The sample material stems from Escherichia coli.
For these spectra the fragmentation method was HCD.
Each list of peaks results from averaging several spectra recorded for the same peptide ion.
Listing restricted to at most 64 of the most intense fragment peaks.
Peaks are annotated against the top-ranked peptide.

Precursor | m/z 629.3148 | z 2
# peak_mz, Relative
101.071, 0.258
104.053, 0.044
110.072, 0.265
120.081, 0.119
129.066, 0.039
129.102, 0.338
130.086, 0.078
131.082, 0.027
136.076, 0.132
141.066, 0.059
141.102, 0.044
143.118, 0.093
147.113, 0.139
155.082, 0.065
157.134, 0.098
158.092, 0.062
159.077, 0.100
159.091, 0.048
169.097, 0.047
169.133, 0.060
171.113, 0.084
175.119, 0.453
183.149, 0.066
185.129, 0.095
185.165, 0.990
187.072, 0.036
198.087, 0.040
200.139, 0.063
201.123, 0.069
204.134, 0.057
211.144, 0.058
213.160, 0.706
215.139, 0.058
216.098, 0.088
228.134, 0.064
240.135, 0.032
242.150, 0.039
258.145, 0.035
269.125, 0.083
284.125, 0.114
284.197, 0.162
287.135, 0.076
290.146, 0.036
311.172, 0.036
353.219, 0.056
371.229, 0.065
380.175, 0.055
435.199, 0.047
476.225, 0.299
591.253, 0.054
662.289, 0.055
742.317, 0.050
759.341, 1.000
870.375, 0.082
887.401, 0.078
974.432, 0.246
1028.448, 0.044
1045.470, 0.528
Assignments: 175.119 y1 | 290.146 y2 | 476.225 y3 | 591.253 y4 | 662.289 y5 | 759.341 y6 | 380.175 y6++ | 887.401 y7 | 974.432 y8 | 1045.470 y9 | 213.160 b2 | 284.197 b3 | 371.229 b4 | 158.092 y1-NH3 | 742.317 y6-NH3 | 870.375 y7-NH3 | 435.199 y7-H2O++ | 1028.448 y9-NH3 | 353.219 b4-H2O | 185.165 a2 | 131.082 internal AS-CO | 141.066 internal AS-H2O | 141.102 internal PA-CO | 143.118 internal VA-CO | 159.077 internal AS | 169.097 internal PA | 171.113 internal VA | 187.072 internal AD | 198.087 internal SQ-H2O | 216.098 internal SQ | 240.135 internal VAS-H2O | 258.145 internal VAS | 269.125 internal ASQ-H2O | 284.125 internal PAD | 287.135 internal ASQ | 101.071 imm Q | 159.091 imm W
Proposed peptide: LVASQPADWDR
Est. probability: 0.99
PTMs: none
Elemental formula: C55H84N16O18
Calculated monoisotopic mass: 1256.6149 Da
Intensity explained: 76%
Bonds covered: 9 of 10
Protein: D-allose-binding periplasmic protein (alsB, P39265)
Protein positions: 190-200
Taxon: Escherichia coli
Stretches of unproven order: L1-V2